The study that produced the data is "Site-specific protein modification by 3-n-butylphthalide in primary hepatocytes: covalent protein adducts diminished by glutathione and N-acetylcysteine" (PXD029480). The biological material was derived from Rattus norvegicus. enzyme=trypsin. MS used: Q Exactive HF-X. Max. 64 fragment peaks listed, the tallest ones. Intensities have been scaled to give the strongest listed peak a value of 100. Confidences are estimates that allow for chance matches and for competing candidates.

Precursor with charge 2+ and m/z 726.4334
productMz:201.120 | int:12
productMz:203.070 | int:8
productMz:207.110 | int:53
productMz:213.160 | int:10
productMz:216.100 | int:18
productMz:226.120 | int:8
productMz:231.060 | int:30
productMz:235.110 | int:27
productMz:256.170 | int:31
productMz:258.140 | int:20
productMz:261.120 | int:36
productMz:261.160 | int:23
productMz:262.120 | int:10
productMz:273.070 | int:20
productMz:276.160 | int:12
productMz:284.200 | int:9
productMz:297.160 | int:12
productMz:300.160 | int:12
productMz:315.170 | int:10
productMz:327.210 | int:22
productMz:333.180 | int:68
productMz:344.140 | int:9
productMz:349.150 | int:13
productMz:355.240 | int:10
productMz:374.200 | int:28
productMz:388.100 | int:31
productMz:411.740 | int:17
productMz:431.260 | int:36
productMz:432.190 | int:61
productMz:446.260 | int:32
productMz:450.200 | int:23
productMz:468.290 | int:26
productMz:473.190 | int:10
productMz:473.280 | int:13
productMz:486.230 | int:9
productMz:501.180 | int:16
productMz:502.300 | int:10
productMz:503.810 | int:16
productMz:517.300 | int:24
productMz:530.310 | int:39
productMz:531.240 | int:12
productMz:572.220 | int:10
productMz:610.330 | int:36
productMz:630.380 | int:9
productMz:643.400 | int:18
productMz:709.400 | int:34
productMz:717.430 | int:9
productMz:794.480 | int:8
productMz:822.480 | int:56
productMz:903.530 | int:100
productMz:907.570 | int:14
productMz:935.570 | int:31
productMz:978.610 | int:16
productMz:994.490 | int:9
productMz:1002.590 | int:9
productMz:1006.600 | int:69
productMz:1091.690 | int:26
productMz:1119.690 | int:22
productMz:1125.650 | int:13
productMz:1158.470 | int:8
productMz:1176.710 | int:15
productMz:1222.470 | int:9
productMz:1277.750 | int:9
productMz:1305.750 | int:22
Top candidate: GLRPADVILAIGEK [99%]
PTMs: none
Elemental formula: C65H114N18O19
Calculated mass: 1450.8508 Da
Precursor mass error: +1.0 ppm
Intensity explained: 44%
Bond coverage: 9 of 13
Species: Rattus norvegicus
Residues whose order the peaks leave open: G1-R3, P4-D6
Labelled peaks:
  258.140 y2-H2O
  276.160 y2
  315.170 y3-H2O
  327.210 b3
  333.180 y3
  411.740 b8++
  446.260 y4
  468.290 b9++
  503.810 b10++
  517.300 y5
  610.330 b6
  630.380 y6
  709.400 b7
  717.430 parent-H2O++
  822.480 b8
  907.570 a9
  935.570 b9
  978.610 a10
  1006.600 b10
  1091.690 a11
  1119.690 b11
  1125.650 y11
  1176.710 b12
  1277.750 a13
  1305.750 b13